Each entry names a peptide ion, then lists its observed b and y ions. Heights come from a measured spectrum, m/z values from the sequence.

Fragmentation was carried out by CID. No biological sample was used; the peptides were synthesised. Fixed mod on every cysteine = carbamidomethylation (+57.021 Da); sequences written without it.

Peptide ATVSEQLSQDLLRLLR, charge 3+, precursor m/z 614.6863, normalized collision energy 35
886.007; 2 = y_15^2
835.483; 82 = y_14^2
785.949; 100 = y_13^2
777.928; 2 = b_14^2
742.433; 26 = y_12^2
729.378; 3 = b_7
721.386; 1 = b_13^2
677.912; 24 = y_11^2
557.388; 78 = y_4
513.825; 5 = y_8^2
488.235; 2 = b_5
449.795; 3 = y_7^2
392.282; 3 = y_6^2
359.193; 2 = b_4

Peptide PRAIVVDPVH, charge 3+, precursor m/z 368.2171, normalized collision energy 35
751.446; 2 = b_7
665.362; 4 = y_6
636.419; 7 = b_6
566.293; 53 = y_5
537.351; 100 = b_5
474.287; 3 = b_9^2
467.225; 92 = y_4
438.282; 52 = b_4
424.753; 7 = b_8^2
376.227; 44 = b_7^2
352.198; 47 = y_3
333.184; 9 = y_6^2
325.198; 3 = b_3
318.713; 44 = b_6^2
283.650; 56 = y_5^2
269.179; 52 = b_5^2
255.145; 41 = y_2
254.161; 2 = b_2
234.116; 11 = y_4^2
219.645; 10 = b_4^2
176.603; 5 = y_3^2
156.077; 11 = y_1

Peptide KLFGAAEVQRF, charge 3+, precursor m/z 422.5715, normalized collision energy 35
816.461; 4 = b_8
717.393; 46 = b_7
678.357; 10 = y_5
588.350; 29 = b_6
569.306; 2 = y_10^2
550.814; 36 = b_10^2
549.314; 53 = y_4
517.313; 30 = b_5
512.764; 4 = y_9^2
472.764; 9 = b_9^2
450.246; 100 = y_3
446.276; 2 = b_4
439.230; 1 = y_8^2
410.719; 6 = y_7^2
408.734; 53 = b_8^2
389.255; 6 = b_3
375.201; 16 = y_6^2
359.200; 36 = b_7^2
339.682; 16 = y_5^2
322.187; 24 = y_2
294.679; 14 = b_6^2
275.161; 34 = y_4^2
242.186; 4 = b_2
225.627; 7 = y_3^2
166.086; 6 = y_1

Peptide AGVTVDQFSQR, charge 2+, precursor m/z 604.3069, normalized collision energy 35
1033.495; 7 = b_10
980.480; 33 = y_8
905.436; 5 = b_9
879.432; 31 = y_7
818.404; 10 = b_8
780.363; 100 = y_6
671.336; 7 = b_7
665.337; 21 = y_5
568.788; 2 = y_10^2
543.277; 9 = b_6
540.278; 12 = y_9^2
537.278; 24 = y_4
490.743; 28 = y_8^2
440.220; 2 = y_7^2
428.250; 13 = b_5
390.210; 28 = y_3
329.182; 9 = b_4
303.178; 10 = y_2
228.134; 5 = b_3
175.119; 2 = y_1

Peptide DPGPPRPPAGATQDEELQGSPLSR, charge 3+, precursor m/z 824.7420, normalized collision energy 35
1358.655; 2 = y_12
1357.650; 1 = b_14
1242.623; 3 = b_13
1230.596; 7 = y_11
1149.553; 9 = b_23^2
1130.569; 6 = y_22^2
1115.569; 11 = y_10
1114.564; 3 = b_12
1106.037; 11 = b_22^2
1102.059; 3 = y_21^2
1053.532; 5 = y_20^2
1049.495; 3 = b_21^2
1013.516; 4 = b_11
1000.969; 66 = b_20^2
986.527; 10 = y_9
957.453; 32 = b_19^2
942.479; 2 = b_10
928.942; 100 = b_18^2
926.955; 12 = y_18^2
885.458; 4 = b_9
878.429; 3 = y_17^2
864.913; 64 = b_17^2
857.484; 24 = y_8
808.371; 35 = b_16^2
794.384; 4 = y_15^2
744.400; 50 = y_7
730.355; 6 = y_13^2
679.831; 5 = y_12^2
679.328; 13 = b_14^2
621.815; 9 = b_13^2
620.315; 5 = b_6
616.341; 76 = y_6
559.320; 21 = y_5
558.288; 2 = y_10^2
557.786; 1 = b_12^2
507.262; 2 = b_11^2
472.288; 52 = y_4
372.704; 2 = y_7^2
262.151; 3 = y_2

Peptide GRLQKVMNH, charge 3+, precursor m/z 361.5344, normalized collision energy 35
628.324; 8 = y_5
583.367; 54 = b_5
500.229; 69 = y_4
464.263; 33 = b_8^2
455.272; 100 = b_4
435.237; 10 = y_7^2
407.242; 8 = b_7^2
401.160; 83 = y_3
341.722; 96 = b_6^2
327.214; 19 = b_3
314.665; 12 = y_5^2
292.187; 8 = b_5^2
270.120; 21 = y_2
250.618; 48 = y_4^2
228.140; 4 = b_4^2
214.130; 19 = b_2
201.084; 4 = y_3^2
156.077; 69 = y_1

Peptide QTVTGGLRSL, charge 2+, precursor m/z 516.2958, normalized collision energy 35
813.458; 10 = b_8
802.478; 33 = y_8
703.410; 95 = y_7
657.357; 10 = b_7
602.362; 100 = y_6
545.341; 38 = y_5
488.319; 48 = y_4
487.251; 14 = b_5
452.267; 29 = y_9^2
450.749; 24 = b_9^2
430.230; 14 = b_4
407.233; 10 = b_8^2
401.743; 19 = y_8^2
375.235; 48 = y_3
352.208; 24 = y_7^2
329.182; 14 = b_3
230.114; 10 = b_2
219.134; 19 = y_2

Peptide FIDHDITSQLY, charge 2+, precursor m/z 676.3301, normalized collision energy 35
1170.579; 8 = b_10
1091.500; 2 = y_9
1057.495; 31 = b_9
929.436; 6 = b_8
842.404; 12 = b_7
741.357; 13 = b_6
611.304; 8 = y_5
585.793; 100 = b_10^2
529.251; 29 = b_9^2
510.256; 6 = y_4
423.224; 3 = y_3
295.165; 11 = y_2

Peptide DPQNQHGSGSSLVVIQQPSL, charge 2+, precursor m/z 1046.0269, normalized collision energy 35
1775.867; 28 = b_17
1647.808; 17 = b_16
1519.750; 42 = b_15
1508.807; 2 = y_15
1406.666; 50 = b_14
1371.748; 3 = y_14
1314.726; 3 = y_13
1307.597; 43 = b_13
1227.694; 4 = y_12
1208.529; 9 = b_12
1170.673; 1 = y_11
1095.445; 4 = b_11
1083.641; 3 = y_10
1008.413; 11 = b_10
996.609; 9 = y_9
988.513; 100 = y_19^2
980.480; 73 = b_19^2
939.987; 10 = y_18^2
936.964; 35 = b_18^2
921.381; 5 = b_9
888.437; 55 = b_17^2
883.525; 11 = y_8
875.958; 5 = y_17^2
864.359; 4 = b_8
824.408; 13 = b_16^2
818.936; 6 = y_16^2
784.456; 24 = y_7
777.327; 3 = b_7
760.379; 11 = b_15^2
720.306; 2 = b_6
703.837; 10 = b_14^2
685.388; 15 = y_6
654.302; 7 = b_13^2
604.768; 3 = b_12^2
583.247; 2 = b_5
572.304; 9 = y_5
548.226; 1 = b_11^2
455.188; 2 = b_4
444.245; 6 = y_4
341.146; 2 = b_3
316.187; 10 = y_3

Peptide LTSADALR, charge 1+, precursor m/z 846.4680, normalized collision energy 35
733.384; 3 = y_7
672.356; 7 = b_7
632.336; 7 = y_6
559.272; 7 = b_6
545.304; 4 = y_5
488.235; 3 = b_5
474.267; 9 = y_4
359.240; 100 = y_3
288.203; 3 = y_2